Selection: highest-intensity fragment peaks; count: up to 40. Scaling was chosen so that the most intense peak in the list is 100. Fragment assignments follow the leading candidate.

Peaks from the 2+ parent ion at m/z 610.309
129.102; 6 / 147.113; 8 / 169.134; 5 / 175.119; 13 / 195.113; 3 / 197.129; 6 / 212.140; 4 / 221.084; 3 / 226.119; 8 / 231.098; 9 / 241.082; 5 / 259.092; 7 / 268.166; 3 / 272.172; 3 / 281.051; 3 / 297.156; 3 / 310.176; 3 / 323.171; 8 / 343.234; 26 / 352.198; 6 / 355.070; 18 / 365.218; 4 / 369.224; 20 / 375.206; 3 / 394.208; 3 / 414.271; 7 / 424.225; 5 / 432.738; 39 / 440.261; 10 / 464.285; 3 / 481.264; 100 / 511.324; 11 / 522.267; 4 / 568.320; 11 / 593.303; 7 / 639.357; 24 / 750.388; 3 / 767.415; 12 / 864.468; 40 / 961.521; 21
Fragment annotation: 175.119 (y1+); 272.172 (y2+); 369.224 (y3+); 440.261 (y4+); 568.320 (y5+); 639.357 (y6+); 767.415 (y7+); 864.468 (y8+); 432.738 (y8++); 961.521 (y9+); 481.264 (y9++); 259.092 (b2+); 352.198 (y3-NH3+); 750.388 (y7-NH3+); 424.225 (y8-NH3++); 241.082 (b2-H2O+); 231.098 (a2+); 195.113 (int PP); 226.119 (int PQ); 297.156 (int PQA); 323.171 (int PPQ); 394.208 (int PPQA); 522.267 (int PPQAQ); 593.303 (int PPQAQA)
Proposed peptide: EEPPQAQAPPR - high, 99%
Elemental formula: C52H82N16O18 | Matched intensity: 76% | Bonds covered: 9 of 10 | Source protein: Drebrin (DBN1, Q16643) | Species: Homo sapiens | Order not fixed by the main ion series: none

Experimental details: Sample from Homo sapiens. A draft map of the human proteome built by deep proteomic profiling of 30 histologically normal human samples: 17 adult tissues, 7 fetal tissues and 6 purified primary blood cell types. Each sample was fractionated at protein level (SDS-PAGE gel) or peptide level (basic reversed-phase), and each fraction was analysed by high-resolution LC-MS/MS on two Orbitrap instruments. The fragments were produced by HCD.